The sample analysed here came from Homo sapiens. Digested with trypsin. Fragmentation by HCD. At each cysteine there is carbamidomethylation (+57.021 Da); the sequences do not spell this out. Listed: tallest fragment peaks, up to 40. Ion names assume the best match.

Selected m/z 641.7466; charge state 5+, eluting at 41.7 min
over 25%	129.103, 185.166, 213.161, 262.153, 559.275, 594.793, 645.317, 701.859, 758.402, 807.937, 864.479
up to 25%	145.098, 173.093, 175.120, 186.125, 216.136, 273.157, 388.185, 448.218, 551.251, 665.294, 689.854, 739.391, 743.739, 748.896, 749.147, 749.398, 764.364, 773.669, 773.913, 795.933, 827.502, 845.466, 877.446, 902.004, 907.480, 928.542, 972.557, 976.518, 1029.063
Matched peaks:
185.17  a_2
645.32  y_12++
701.86  y_13++
559.28  y_10++
594.79  y_11++
758.40  y_14++
213.16  b_2
807.94  y_15++
864.48  y_16++
262.15  y_2
749.40  y_14-H2O++
877.45  b_8
845.47  b_16++
743.74  y_21+++
448.22  y_4
795.93  b_15++
388.19  SGKD internal
739.39  b_14++
186.13  GK internal
902.00  b_17++
145.10  TA-CO internal
976.52  b_9
216.14  SK internal
175.12  y_1
1029.06  y_19++
907.48  y_25+++
273.16  SGK internal
173.09  TA internal
Proposed sequence: IVSGKDYNVTANSKLVIITAGARQQEGESR
Confidence: 99%
PTMs: none
Chemical formula: C136H230N42O47
Calculated mass: 3203.6899 Da
Backbone bonds with an ion: 15 of 29
Source protein: L-lactate dehydrogenase A chain (LDHA, P00338)
Species: Homo sapiens
Precursor neutral mass: 3203.697 Da